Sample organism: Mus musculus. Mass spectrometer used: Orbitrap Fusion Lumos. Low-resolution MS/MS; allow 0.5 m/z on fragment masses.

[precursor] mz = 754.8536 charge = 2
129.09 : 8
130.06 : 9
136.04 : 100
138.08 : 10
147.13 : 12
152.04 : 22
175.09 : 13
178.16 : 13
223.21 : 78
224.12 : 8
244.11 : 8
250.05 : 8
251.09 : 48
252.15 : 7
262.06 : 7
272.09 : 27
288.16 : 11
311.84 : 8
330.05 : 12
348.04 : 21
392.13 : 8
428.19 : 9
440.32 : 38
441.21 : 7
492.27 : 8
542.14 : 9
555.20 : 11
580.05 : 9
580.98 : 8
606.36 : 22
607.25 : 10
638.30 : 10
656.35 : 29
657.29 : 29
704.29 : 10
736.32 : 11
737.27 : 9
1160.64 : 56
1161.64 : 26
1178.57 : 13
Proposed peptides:
  HLPGSGQQPS[Phospho]PPAR (confidence 0.99)
Modifications: phosphorylation on S10; Molecular formula: C61H98N21O22P; Calculated mass: 1507.6933 Da; Intensity explained: 46%; Taxon: Mus musculus; Residues the ladder does not order: H1-L2, G4-S5, G6-Q8, P11-A13
What each peak is: 223.21 is a2, 1160.64 is y12-H3PO4, 251.09 is b2, 440.32 is y4, 1161.64 is y12-H3PO4 13C, 606.36 is y6-H3PO4, 348.04 is b3, 175.09 is y1, 330.05 is b3-H2O or b7-H2O²⁺, 704.29 is y6, 607.25 is y5, 492.27 is b5, 441.21 is y4 13C